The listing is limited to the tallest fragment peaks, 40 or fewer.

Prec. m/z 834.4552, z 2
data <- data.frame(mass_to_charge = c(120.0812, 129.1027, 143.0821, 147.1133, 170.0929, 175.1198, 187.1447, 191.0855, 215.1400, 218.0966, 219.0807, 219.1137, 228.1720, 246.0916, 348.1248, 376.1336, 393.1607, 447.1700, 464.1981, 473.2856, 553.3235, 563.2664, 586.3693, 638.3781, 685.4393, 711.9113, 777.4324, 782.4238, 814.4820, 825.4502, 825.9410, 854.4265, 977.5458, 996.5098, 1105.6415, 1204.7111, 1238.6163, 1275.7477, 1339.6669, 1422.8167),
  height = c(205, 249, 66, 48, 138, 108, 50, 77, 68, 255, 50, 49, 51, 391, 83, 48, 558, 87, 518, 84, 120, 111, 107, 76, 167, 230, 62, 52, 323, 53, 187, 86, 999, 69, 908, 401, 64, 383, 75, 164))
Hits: {"NMFAVKYEVINLAR": "confident"}
Modifications: none
Chemical formula: C76H122N20O20S
Mass error: +5.6 ppm
Intensity explained: 86%
Cleavages seen: 11 of 13
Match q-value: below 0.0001
Organism: Nitratidesulfovibrio vulgaris
Order not shown by the fragments: N11-A13
Interpreted peaks: 175.1198 y1 +R | 473.2856 y4 +NLA | 586.3693 y5 +I | 685.4393 y6 +V | 814.4820 y7 +E | 977.5458 y8 +Y | 1105.6415 y9 +K | 553.3235 y9++ | 1204.7111 y10 +V | 1275.7477 y11 +A | 638.3781 y11++ | 1422.8167 y12 +F | 711.9113 y12++ | 777.4324 y13++ +M | 246.0916 b2 +NM | 393.1607 b3 +F | 464.1981 b4 +A | 563.2664 b5 +V | 854.4265 b7 +KY | 376.1336 b3-NH3 | 447.1700 b4-NH3 | 218.0966 a2 | 825.4502 p-H2O++ | 825.9410 p-NH3++ | 219.1137 internal-FA | 228.1720 internal-VK | 120.0812 imm(F)

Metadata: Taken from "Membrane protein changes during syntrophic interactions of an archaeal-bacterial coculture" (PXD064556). The study's record names Nitratidesulfovibrio vulgaris str. Hildenborough and Methanococcus maripaludis S2. Stationary-phase cells pelleted, washed, sonicated in Tris; 100 µg protein reduced, alkylated and trypsin-digested by protein aggregation capture; peptides analysed by EASY nanoLC1000 with Orbitrap Exploris 480 MS/MS, label-free. Conditions of this sample: material: whole cells; medium: CCMA medium, anaerobic, 37 °C; time: stationary phase. Proteins were proteolysed with trypsin. Tandem mass spectra were obtained on Orbitrap Exploris 480 by means of HCD fragmentation.